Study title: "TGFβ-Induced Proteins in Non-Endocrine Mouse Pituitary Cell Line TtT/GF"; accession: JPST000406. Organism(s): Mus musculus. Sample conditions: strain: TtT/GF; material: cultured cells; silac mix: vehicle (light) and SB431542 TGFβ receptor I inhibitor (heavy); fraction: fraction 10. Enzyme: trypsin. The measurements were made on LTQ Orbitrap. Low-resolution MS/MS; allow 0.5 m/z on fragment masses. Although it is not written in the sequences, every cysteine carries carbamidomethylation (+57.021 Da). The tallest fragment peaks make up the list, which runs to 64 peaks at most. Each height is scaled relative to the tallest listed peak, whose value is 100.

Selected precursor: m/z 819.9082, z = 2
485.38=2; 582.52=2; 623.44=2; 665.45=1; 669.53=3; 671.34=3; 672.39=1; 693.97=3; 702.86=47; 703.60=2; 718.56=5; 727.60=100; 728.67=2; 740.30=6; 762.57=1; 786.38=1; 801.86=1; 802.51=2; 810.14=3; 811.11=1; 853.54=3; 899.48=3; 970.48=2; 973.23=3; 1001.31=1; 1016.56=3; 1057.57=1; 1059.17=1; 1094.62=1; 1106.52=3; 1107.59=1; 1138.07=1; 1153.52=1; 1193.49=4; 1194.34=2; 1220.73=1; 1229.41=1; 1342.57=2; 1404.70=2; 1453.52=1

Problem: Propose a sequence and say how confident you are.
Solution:
#1 YAPSGFYIASGDISGK[Label:13C(6)] (confidence 0.99)

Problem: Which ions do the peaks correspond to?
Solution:
669.53  y7+
740.30  y8+
853.54  y9+
1016.56  y10+
1404.70  y14+
702.86  y14++
899.48  b8+
970.48  b9+
693.97  y14-H2O++

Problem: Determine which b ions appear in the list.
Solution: b8 and b9.